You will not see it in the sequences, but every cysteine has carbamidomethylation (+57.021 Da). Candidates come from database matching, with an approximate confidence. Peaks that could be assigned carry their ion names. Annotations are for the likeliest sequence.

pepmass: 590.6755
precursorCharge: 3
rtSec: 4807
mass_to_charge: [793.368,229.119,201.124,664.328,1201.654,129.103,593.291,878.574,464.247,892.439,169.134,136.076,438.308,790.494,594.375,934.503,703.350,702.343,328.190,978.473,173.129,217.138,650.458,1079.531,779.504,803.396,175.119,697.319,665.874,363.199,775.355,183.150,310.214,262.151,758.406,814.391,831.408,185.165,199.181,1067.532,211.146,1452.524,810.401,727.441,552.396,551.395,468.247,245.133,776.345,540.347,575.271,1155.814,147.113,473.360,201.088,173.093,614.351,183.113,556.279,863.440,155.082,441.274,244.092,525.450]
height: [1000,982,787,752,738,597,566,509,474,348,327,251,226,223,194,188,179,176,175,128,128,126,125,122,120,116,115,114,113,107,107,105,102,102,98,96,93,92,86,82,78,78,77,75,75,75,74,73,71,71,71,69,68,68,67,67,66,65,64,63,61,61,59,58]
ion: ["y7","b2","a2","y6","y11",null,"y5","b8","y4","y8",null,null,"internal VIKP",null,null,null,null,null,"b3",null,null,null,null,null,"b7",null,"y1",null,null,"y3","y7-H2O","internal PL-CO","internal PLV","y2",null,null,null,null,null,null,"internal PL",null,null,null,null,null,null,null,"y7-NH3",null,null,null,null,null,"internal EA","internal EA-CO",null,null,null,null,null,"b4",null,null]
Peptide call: VEVIKPLVVEAETTSR
Probability correct: 0.99
Formula: C78H136N20O26
Matched intensity: 61%
From protein: 3-hydroxy-3-methylglutaryl-coenzyme A reductase (Hmgcr, Q01237)
Organism: Mus musculus
Neutral mass: 1769.005 Da
Order taken from the database: V1-E2, P6-L7

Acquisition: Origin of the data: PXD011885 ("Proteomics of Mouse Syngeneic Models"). The sample comes from Mus musculus. Sample details: strain: F9; tumor type: teratocarcinoma; extract: membrane-enriched fraction. Digest: trypsin. Measured on Q Exactive (HCD).